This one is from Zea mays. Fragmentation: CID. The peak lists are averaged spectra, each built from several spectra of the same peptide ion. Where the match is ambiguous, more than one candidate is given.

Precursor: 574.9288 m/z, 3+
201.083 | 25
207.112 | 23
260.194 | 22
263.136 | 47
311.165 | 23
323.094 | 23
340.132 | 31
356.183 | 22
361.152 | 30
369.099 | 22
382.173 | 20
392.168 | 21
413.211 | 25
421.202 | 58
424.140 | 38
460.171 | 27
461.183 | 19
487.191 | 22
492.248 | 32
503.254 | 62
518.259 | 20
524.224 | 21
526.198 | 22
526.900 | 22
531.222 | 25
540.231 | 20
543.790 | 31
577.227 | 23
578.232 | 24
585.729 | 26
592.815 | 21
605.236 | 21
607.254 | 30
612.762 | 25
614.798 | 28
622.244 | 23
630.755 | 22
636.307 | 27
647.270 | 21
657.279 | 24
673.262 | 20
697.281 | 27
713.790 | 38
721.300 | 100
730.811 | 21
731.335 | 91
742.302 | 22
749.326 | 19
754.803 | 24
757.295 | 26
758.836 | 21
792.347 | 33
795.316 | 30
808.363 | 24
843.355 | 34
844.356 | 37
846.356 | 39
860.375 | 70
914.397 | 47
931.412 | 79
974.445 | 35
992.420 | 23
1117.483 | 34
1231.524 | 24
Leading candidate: VYASANDAAENNFVTH (confident, 99%)
Modifications: none
Chemical formula: C74H107N21O27
Intensity explained: 46%
Bonds covered: 10 of 15
Stretches of unproven order: V1-Y2, A3-S4, V14-H16
Peak identities: y3 at 356.183; y4 at 503.254; y6 at 731.335; y7 at 860.375; y8 at 931.412; y10 at 1117.483; y11 at 1231.524; y14^2 at 730.811; b2 at 263.136; b4 at 421.202; b5 at 492.248; b7 at 721.300; b8 at 792.347; b10 at 992.420; y7-NH3 at 843.355; y8-NH3 at 914.397; y11-H2O^2 at 607.254; b9-NH3 at 846.356; int. AE at 201.083; y7-NH3 M+1 at 844.356